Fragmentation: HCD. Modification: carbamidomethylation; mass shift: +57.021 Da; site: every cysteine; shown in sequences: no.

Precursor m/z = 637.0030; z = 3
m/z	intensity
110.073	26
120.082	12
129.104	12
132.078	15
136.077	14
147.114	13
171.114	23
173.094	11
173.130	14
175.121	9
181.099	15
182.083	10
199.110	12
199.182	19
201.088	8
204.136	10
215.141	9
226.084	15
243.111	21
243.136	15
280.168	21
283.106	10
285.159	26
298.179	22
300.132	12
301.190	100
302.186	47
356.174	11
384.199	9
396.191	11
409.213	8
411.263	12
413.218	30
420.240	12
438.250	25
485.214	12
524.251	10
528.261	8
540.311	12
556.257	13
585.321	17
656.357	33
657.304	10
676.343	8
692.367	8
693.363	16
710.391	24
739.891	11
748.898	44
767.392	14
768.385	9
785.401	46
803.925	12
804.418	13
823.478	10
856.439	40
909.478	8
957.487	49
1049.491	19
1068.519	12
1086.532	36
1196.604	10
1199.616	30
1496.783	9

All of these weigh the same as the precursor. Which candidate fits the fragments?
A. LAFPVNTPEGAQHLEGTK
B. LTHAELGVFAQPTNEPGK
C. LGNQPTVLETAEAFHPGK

C
Matched fragment ions of the b and y series: 1 for A, 4 for B and 18 for C.

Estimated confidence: high, 99%
Marked peaks: y1 (147.11); y2 (204.14); y3 (301.19); y4 (438.25); y5 (585.32); y6 (656.36); y7 (785.40); y8 (856.44); y9 (957.49); y10 (1086.53); y11 (1199.62); y14 (1496.78); y14++ (748.90); b2 (171.11); b3 (285.16); b4 (413.22); b7 (710.39); b8 (823.48); y1-H2O (129.10); y4-H2O (420.24); y7-H2O (767.39); y7-H2O++ (384.20); y10-H2O (1068.52); y14-H2O++ (739.89); y15-H2O++ (803.93); y15-NH3++ (804.42); b4-NH3 (396.19); b7-NH3 (693.36); TA internal (173.09); PT-H2O internal (181.10); PT internal (199.11); AE internal (201.09); LE-CO internal (215.14); NQ internal (243.11); LE internal (243.14); PTV-H2O internal (280.17); PTV internal (298.18); GNQ internal (300.13); AFH internal (356.17); PTVL internal (411.26); PTVLE internal (540.31); Imm-H (110.07); Imm-F (120.08)